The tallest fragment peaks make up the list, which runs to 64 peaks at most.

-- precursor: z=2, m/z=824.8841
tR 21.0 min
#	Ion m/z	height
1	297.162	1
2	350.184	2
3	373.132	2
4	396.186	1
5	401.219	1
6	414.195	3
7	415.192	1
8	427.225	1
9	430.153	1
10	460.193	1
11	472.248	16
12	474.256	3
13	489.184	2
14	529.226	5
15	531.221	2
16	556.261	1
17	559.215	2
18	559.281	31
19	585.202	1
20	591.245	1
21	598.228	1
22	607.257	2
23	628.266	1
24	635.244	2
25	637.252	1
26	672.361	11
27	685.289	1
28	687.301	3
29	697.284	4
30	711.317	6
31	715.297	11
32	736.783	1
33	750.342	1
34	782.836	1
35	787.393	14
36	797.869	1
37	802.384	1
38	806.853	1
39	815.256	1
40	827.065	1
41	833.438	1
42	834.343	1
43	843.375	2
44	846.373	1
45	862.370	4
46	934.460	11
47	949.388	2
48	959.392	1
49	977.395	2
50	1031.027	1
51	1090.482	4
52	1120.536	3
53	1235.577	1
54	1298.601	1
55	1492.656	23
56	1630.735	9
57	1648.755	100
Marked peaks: 1648.755 (precursor), 559.281 (y5), 1492.656 (y13), 472.248 (y4), 787.393 (y7), 672.361 (y6), 934.460 (y8), 715.297 (b7), 711.317 (y12^2+), 529.226 (b6), 1090.482 (b10), 862.370 (b8), 697.284 (b7-18), 414.195 (b5), 1120.536 (y9), 373.132 (internal AGED), 977.395 (b9), 396.186 (b5-18), 1235.577 (y10), 959.392 (b9-18)
Top hit: GVAGEDWFDISPEAR
ID confidence: secure
Mods: none
Mass error: +0.5 ppm
Share of listed intensity explained: 81%
Backbone bonds with an ion: 9 of 14
Protein: Lysine--tRNA ligase (lysS, B2UQ97)
Protein positions: 330-344
Residues the ladder does not order: G1-V2, G4-E5, P12-R15

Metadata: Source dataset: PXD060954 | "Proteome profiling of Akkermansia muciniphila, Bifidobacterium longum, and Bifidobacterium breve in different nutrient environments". The sample comes from Akkermansia muciniphila ATCC BAA-835. Conditions of this sample: strain: ATCC BAA-835; treatment: monoculture; medium: BHI base medium; material: cell pellet; time: 24 h. Digestion of the proteins employed trypsin. Acquisition instrument: timsTOF Pro.